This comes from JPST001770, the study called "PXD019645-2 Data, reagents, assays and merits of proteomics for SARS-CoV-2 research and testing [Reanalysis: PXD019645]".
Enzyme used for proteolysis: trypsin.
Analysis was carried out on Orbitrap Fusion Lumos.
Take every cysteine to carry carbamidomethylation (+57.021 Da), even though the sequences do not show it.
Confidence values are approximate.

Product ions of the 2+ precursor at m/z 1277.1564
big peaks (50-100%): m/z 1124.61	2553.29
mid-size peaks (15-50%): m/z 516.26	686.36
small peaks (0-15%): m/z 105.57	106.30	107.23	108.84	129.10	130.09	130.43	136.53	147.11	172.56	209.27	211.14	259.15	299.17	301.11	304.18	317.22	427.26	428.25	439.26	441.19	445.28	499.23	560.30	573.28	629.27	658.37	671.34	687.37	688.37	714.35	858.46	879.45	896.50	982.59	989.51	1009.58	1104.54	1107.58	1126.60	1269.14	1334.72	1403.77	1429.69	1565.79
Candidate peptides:
  RFPDGIPLLDPIDDMGIQDQGLK - 99%
Modifications: none; Mass error: +1.5 ppm; Backbone bonds with an ion: 16 of 22
Fragment annotation: 147.11 = y(1) +K; 317.22 = y(3) +GL; 445.28 = y(4) +Q; 560.30 = y(5) +D; 688.37 = y(6) +Q; 858.46 = y(8) +GI; 989.51 = y(9) +M; 1104.54 = y(10) +D; 1429.69 = y(13) +PID; 304.18 = b(2) +RF; 516.26 = b(4) +PD; 573.28 = b(5) +G; 686.36 = b(6) +I; 896.50 = b(8) +PL; 1009.58 = b(9) +L; 1124.61 = b(10) +D; 1334.72 = b(12) +PI; 129.10 = y(1)-18; 130.09 = y(1)-17; 427.26 = y(4)-18; 428.25 = y(4)-17; 671.34 = y(6)-17; 499.23 = b(4)-17; 1107.58 = b(10)-17; 658.37 = a(6); 2553.29 = parent; 211.14 = internal-IP; 299.17 = internal-GIQ; 301.11 = internal-DQG; 439.26 = internal-PLLD; 441.19 = internal-DPID